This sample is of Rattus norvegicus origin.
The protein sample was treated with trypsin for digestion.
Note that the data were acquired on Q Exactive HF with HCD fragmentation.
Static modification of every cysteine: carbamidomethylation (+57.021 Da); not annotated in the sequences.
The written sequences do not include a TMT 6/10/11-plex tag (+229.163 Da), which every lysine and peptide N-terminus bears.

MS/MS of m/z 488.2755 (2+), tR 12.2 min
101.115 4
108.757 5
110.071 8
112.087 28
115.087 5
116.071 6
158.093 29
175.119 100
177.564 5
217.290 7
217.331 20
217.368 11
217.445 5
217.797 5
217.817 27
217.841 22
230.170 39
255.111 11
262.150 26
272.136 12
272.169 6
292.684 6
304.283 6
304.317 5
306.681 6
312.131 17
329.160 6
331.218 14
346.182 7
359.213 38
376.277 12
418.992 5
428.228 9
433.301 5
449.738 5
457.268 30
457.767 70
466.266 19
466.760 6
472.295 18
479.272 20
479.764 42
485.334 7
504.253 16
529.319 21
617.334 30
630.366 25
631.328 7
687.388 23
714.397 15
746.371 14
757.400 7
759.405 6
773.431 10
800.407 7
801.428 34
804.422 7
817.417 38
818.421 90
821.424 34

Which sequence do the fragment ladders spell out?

The neutral mass of the precursor (m/z 488.2755, 2+) is 974.536 Da.

y ladder as read from the C-terminus, with water plus a proton (19.018) as the base:
y1 175.119: +156.101 = R
y3 346.182: +171.063 = possibly G + N (order not shown)
y5 504.253: +158.071 = possibly A + S, or G + T (order not shown)
y6 617.334: +113.081 = L/I
From the last y ion up to MH+: 358.21 = E with the terminal +229.16

The b series is read from the N-terminus and starts from a proton (1.007):
b1 359.213: +358.206 = E with the terminal +229.16
b2 472.295: +113.082 = L/I
b3 529.319: +57.024 = G
b4 630.366: +101.047 = T
b5 687.388: +57.022 = G
b6 801.428: +114.040 = N
What remains between the final b ion and the whole peptide (MH+, less water)? 156.11 = R

ELGTGNR is the matched peptide, and its calculated mass is 974.535 Da. Caveat: nothing in these steps tells L from I.

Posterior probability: 98%
What each peak is: 112.087: imm R-NH3, 158.093: y1-NH3, 175.119: y1, 230.170: whole tag, 272.136: y2-NH3, 329.160: y3-NH3, 331.218: a1, 346.182: y3, 359.213: b1, 472.295: b2, 479.272: parent-H2O++, 479.764: parent-NH3++, 504.253: y5, 529.319: b3, 617.334: y6, 630.366: b4, 687.388: b5, 773.431: a6, 801.428: b6